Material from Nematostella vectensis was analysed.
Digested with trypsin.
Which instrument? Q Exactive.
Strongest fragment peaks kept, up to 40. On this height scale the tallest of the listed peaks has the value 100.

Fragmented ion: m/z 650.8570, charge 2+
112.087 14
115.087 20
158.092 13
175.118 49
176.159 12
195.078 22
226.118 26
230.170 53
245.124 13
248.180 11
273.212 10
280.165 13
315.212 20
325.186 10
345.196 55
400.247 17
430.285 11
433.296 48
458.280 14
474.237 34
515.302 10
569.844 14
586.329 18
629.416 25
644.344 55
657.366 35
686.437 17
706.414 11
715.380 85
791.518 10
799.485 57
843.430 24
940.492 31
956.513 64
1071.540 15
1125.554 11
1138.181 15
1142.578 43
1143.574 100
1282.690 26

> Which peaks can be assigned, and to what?
715.380 b5, 956.513 y9, 345.196 b1, 644.344 b4, 230.170 tag ion, 175.118 y1, 657.366 y6, 940.492 b7, 226.118 int. PQ, 843.430 y8, 586.329 y5, 112.087 imm. R-NH3, 458.280 b2, 245.124 y2-NH3, 158.092 y1-NH3, 430.285 a2, 325.186 int. PQV, 515.302 b3

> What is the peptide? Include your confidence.
* (+229.16)-DLGEAPQVSR 99%

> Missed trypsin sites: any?
No site was missed.